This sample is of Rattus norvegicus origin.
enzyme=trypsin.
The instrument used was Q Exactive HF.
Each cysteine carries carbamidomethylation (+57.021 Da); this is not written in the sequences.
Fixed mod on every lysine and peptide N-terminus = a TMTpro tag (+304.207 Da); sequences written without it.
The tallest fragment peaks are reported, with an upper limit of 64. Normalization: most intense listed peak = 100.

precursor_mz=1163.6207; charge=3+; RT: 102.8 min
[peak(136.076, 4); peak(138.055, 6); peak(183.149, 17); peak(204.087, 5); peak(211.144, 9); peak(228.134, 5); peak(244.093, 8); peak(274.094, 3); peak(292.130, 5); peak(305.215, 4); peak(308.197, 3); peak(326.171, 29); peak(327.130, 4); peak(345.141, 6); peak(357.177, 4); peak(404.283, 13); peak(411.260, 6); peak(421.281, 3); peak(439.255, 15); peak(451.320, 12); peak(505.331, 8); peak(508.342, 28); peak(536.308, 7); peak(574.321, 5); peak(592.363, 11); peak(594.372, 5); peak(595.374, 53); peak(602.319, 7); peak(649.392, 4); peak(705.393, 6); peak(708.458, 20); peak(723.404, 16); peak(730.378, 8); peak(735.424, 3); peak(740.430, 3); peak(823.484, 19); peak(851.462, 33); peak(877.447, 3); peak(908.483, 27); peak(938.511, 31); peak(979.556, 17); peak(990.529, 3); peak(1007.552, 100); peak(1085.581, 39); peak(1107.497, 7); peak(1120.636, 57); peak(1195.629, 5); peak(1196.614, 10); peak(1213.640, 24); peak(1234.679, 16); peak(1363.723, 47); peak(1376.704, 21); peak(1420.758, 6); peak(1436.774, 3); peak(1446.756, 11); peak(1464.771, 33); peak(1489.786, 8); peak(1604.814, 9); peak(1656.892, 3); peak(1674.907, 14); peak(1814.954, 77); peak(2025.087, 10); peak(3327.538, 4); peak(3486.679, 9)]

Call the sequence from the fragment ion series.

The precursor is at m/z 1163.6207, its charge is 3+, and its neutral mass is 3487.840 Da.

y series read C-terminus first; origin at water plus a proton (19.018):
y1 451.320: +432.302 = K(+304.21)
y2 508.342: +57.022 = G
y3 595.374: +87.032 = S
y4 708.458: +113.084 = L/I
y5 823.484: +115.026 = D
y6 938.511: +115.027 = D
y7 1085.581: +147.070 = F
y8 1213.640: +128.059 = Q
y9 1376.704: +163.064 = Y
y10 1489.786: +113.082 = L/I
y11 1604.814: +115.028 = D
y13 1814.954: +210.140 = possibly L/I + P
y15 2025.087: +210.133 = possibly L/I + P
MH+ - last y ion: 1463.76 = an unassigned stretch

Take a proton (1.007) as the start and read the b series from the N-terminus:
b1 404.283: +403.276 = V with the terminal +304.21
b2 505.331: +101.048 = T
b3 592.363: +87.032 = S
b4 723.404: +131.041 = M
b5 851.462: +128.058 = Q
b6 908.483: +57.021 = G
b7 1007.552: +99.069 = V
b8 1120.636: +113.084 = L/I
b9 1234.679: +114.043 = N
b10 1363.723: +129.044 = E
b11 1464.771: +101.048 = T
b13 1674.907: +210.136 = possibly L/I + P

These steps get as far as VTSMQGVLNET[gap 210.136][gap 210.140]DLYQFDDLSGK, leaving the gaps open. L = Leu or Ile.

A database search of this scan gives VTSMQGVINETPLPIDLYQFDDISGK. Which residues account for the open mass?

- PL: calculated 210.137, observed 210.136
- PI: calculated 210.137, observed 210.140
Its calculated mass is 3487.841 Da, and the precursor gives 3487.840.

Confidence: 0.99
Explained peaks: 451.320 y1 | 508.342 y2 | 595.374 y3 | 708.458 y4 | 823.484 y5 | 938.511 y6 | 1085.581 y7 | 1213.640 y8 | 1376.704 y9 | 1489.786 y10 | 1604.814 y11 | 1814.954 y13 | 2025.087 y15 | 404.283 b1 | 505.331 b2 | 592.363 b3 | 723.404 b4 | 851.462 b5 | 908.483 b6 | 1007.552 b7 | 1120.636 b8 | 1234.679 b9 | 1363.723 b10 | 1464.771 b11 | 1674.907 b13 | 1195.629 y8-H2O | 1196.614 y8-NH3 | 705.393 b4-H2O | 990.529 b7-NH3 | 1446.756 b11-H2O | 1656.892 b13-H2O | 979.556 a7 | 1436.774 a11 | 183.149 int(PL-CO) | 211.144 int(PL) | 228.134 int(IN) | 244.093 int(NE) | 292.130 int(YQ) | 308.197 int(PLP) | 326.171 int(PID) | 327.130 int(NET-H2O) | 345.141 int(NET) | 357.177 int(INE) | 421.281 int(PLPI) | 439.255 int(LPID) | 536.308 int(PLPID) | 602.319 int(PIDLY) | 649.392 int(PLPIDL) | 730.378 int(PIDLYQ) | 136.076 imm. Y | 305.215 tag ion